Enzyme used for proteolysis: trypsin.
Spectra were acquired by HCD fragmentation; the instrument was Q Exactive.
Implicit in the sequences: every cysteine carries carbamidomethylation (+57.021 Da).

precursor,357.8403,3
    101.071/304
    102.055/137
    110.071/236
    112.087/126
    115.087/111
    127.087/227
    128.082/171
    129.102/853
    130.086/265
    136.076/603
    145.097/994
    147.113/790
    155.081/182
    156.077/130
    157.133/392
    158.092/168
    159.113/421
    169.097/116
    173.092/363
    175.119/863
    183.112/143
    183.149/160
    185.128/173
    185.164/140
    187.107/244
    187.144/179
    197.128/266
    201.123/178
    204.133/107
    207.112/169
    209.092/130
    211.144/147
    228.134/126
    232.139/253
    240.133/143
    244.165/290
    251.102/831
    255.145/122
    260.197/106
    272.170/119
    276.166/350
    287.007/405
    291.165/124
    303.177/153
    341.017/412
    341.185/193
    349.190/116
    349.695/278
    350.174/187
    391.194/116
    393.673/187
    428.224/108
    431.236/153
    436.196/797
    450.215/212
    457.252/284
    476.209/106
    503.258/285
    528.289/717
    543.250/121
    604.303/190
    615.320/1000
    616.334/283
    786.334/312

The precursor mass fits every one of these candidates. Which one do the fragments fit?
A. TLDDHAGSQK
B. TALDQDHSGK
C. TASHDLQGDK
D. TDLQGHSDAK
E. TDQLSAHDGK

Choose B, TALDQDHSGK.

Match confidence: 99%
Fragment assignments:
145.097,a2
129.102,y1-H2O
147.113,y1
173.092,b2
786.334,y7
101.071,imm. Q
130.086,y1-NH3
187.107,y2-NH3
110.071,imm. H
450.215,y8^2
393.673,y7^2
155.081,b2-H2O
291.165,y3
543.250,y5
428.224,y4
204.133,y2